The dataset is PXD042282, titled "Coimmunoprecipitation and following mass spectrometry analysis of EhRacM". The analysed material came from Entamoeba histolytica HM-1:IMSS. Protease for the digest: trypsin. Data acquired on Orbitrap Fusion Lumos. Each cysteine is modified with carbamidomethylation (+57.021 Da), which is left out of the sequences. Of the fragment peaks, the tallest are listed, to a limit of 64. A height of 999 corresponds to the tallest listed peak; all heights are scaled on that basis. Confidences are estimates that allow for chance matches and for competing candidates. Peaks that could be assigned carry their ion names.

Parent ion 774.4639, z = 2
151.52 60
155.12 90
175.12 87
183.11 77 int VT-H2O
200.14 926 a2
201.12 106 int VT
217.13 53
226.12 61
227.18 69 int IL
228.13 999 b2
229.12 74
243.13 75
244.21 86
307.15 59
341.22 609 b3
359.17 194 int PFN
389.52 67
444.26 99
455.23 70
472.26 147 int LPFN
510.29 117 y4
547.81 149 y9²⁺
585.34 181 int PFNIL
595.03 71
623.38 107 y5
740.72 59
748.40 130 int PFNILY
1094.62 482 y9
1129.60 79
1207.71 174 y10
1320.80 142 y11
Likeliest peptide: NILLPFNILYVTK - 90%
Mods: none; Elemental formula: C76H122N16O18; Calculated monoisotopic mass: 1546.9123 Da; Precursor mass error: +0.6 ppm; Cleavages seen: 5 of 12; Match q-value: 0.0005; Protein match: 5'-3' exonuclease domain containing protein (EHI_093360, C4MB93); Residues: 558-570; Taxon: Entamoeba histolytica; Precursor neutral mass: 1546.913 Da